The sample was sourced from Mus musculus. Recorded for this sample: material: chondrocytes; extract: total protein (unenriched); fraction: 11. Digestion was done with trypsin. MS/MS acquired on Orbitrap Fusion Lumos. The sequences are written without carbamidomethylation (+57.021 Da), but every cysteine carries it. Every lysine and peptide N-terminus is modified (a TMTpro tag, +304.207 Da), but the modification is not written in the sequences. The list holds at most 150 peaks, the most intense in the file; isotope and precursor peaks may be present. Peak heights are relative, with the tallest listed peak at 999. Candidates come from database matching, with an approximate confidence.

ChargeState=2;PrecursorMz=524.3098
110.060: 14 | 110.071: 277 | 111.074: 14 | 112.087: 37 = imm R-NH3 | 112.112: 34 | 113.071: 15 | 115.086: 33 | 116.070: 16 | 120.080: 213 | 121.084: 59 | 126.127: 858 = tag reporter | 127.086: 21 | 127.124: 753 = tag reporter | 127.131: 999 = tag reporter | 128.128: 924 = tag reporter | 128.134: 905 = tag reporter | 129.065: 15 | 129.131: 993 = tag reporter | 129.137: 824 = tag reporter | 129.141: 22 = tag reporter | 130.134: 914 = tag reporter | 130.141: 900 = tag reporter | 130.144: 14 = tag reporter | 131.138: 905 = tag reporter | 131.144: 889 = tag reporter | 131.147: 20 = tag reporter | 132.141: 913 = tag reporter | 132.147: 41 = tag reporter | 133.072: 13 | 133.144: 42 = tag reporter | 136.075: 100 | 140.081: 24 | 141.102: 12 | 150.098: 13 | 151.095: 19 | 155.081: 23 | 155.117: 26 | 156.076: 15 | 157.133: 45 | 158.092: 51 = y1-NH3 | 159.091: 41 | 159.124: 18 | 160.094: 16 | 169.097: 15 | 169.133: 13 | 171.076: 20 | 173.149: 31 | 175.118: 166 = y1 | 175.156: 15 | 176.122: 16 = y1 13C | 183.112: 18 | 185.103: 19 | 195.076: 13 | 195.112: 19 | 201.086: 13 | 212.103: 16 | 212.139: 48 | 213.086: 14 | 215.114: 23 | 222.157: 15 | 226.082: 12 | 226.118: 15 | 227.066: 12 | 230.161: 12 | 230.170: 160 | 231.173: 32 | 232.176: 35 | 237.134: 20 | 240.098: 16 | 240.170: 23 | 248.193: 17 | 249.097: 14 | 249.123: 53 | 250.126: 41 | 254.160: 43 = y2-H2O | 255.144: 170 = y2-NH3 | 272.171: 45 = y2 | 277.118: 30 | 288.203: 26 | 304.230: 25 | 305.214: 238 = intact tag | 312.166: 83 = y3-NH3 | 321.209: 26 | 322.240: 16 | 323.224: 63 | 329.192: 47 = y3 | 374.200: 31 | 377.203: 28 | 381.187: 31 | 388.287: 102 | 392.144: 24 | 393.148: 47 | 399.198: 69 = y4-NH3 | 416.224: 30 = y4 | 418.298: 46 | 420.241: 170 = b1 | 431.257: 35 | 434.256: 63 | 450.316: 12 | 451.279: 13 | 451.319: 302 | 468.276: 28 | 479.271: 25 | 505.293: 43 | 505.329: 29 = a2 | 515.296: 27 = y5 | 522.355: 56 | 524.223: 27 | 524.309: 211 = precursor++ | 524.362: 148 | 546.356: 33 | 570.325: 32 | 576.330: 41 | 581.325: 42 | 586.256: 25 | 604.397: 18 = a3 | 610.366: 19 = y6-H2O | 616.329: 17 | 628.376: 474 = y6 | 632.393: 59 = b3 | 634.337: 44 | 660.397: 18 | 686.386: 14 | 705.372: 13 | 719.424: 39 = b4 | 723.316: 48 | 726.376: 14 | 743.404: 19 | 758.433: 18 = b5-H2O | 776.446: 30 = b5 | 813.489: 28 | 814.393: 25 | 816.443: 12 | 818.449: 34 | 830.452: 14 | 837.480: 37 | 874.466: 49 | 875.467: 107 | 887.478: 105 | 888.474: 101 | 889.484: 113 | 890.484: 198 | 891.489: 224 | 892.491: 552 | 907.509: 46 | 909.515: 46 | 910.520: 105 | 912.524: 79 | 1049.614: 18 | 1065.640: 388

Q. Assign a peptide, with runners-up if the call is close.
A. DIVSGPR
How sure: confident
Next best: none found

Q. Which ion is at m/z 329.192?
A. m/z 329.192, ion y3, the last 3 residues (GPR), charge 1+.

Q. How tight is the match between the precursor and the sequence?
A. Theory gives m/z 524.3095; the error is then +0.5 ppm.

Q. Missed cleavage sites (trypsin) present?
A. No.

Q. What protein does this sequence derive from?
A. Apoptosis-stimulating of p53 protein 2 (Tp53bp2, Q8CG79), residues 89 to 95 (shared; other genes: 1).